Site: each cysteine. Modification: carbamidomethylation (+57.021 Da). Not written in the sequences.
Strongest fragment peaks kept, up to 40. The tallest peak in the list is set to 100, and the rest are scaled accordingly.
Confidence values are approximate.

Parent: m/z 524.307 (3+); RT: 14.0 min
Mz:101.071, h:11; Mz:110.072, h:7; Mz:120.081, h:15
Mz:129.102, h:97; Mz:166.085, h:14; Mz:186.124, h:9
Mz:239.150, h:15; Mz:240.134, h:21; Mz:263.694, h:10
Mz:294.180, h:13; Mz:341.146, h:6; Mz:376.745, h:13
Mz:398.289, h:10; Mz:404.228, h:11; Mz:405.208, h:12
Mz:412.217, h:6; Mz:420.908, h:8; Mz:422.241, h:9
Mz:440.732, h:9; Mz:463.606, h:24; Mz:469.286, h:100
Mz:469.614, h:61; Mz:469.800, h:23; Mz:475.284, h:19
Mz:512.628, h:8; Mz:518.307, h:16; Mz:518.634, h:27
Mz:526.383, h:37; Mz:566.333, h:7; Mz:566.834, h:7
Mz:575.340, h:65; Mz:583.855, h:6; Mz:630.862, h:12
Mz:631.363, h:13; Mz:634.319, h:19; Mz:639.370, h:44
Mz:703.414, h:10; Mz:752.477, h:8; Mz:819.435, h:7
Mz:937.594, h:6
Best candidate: RIKKPEGKPDQKF
Assignment confidence: confident
Mods: none
Theoretical neutral mass: 1569.8991 Da
Matched intensity: 51%
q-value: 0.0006
Source protein: Matrin-3 (MATR3, P43243)
Taxon: Homo sapiens
Cleavage: one end was not made by the enzyme
Order taken from the database: R1-K3, P5-E6, G7-K8, P9-D10
Fragment annotation: 575.340 b10²⁺, 639.370 b11²⁺, 526.383 b4, 518.634 parent-NH3³⁺, 634.319 y5, 518.307 parent-H2O³⁺, 120.081 immonium F, 166.085 y1, 294.180 y2, 376.745 b6²⁺, 631.363 b11-NH3²⁺ isotope, 630.862 b11-NH3²⁺, 405.208 y3-NH3, 101.071 immonium Q, 404.228 y3-H2O, 703.414 b12²⁺, 263.694 b4²⁺, 398.289 b3, 186.124 internal GK, 422.241 y3, 752.477 b6, 566.834 b10-NH3²⁺, 819.435 y7, 566.333 b10-H2O²⁺, 412.217 internal KPEG, 937.594 b8, 341.146 internal PDQ

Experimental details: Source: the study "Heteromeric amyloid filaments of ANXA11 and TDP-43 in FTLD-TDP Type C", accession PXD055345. The sample was obtained from Homo sapiens. Recorded for this sample: material: prefrontal cortex, sarkosyl-insoluble filament extract; clinical group: FTLD-TDP type C; extract: sarkosyl-insoluble, chymotrypsin digest; fraction: 4. The sample was digested using chymotrypsin. The peptide ions were fragmented by HCD; the mass spectrometer was Q Exactive Plus.